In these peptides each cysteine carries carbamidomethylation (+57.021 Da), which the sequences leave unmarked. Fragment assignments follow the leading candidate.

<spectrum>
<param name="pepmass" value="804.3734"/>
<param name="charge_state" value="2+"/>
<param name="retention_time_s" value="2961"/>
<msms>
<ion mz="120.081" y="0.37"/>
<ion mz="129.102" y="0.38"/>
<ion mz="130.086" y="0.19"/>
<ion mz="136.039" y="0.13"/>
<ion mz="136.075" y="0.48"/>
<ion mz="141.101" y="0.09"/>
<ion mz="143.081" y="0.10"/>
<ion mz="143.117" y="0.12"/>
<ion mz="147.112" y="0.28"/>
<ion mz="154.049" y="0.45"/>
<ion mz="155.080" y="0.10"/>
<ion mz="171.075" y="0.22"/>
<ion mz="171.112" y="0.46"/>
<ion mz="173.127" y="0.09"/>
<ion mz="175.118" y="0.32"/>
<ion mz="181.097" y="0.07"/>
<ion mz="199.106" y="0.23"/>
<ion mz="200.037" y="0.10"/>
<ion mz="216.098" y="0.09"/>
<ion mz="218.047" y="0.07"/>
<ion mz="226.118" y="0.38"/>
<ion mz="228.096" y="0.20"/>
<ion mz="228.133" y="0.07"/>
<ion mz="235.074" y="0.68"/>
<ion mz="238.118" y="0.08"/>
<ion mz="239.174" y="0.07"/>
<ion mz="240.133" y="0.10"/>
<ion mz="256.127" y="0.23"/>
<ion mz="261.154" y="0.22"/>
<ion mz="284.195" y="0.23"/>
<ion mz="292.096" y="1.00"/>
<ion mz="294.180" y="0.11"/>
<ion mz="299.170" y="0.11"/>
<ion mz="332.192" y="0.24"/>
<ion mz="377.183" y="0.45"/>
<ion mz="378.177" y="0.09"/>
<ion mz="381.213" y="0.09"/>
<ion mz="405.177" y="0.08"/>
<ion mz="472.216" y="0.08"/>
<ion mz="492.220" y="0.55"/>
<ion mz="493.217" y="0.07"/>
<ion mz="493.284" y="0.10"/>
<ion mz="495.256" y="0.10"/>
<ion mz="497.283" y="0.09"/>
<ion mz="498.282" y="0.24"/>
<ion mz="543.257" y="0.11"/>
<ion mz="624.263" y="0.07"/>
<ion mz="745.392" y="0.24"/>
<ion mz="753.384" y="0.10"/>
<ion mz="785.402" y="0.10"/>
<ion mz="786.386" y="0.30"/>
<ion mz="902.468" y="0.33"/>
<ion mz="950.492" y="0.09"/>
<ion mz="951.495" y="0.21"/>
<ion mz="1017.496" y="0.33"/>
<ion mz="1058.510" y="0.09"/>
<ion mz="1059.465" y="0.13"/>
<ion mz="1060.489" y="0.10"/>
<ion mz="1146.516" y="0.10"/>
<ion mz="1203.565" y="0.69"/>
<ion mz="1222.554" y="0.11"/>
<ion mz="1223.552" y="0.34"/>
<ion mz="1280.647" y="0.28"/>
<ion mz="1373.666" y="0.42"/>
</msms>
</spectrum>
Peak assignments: y1+ 147.112 | y2+ 261.154 | y3+ 332.192 | y4+ 492.220 | y8+ 902.468 | y9+ 1017.496 | y11+ 1203.565 | y13+ 1373.666 | b2+ 235.074 | b3+ 292.096 | b4+ 405.177 | y1-H2O+ 129.102 | y1-NH3+ 130.086 | y7-H2O+ 785.402 | y7-NH3+ 786.386 | b2-CH4SO+ 171.075 | b3-CH4SO+ 228.096 | a4+ 377.183 | internal-GLG 228.133 | internal-PTLC 472.216 | internal-PTLCA 543.257
Possible sequences: {"SM[+15.9949]GLGEDVPTLCANK": 0.99}
Modifications: oxidation on M2
Monoisotopic mass: 1606.7331 Da
Explained intensity: 49%
Bond coverage: 9 of 14
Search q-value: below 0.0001
Protein match: AMP-dependent synthetase/ligase domain-containing protein (PANT1444_LOCUS4078, A0A7S0E7J9)
Organism: Phaeocystis antarctica
Measured neutral mass: 1606.732 Da

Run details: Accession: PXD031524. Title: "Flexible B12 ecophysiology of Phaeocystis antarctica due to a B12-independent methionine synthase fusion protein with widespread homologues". Derived from Phaeocystis antarctica. Digestion of the proteins employed trypsin. Instrument | Q Exactive.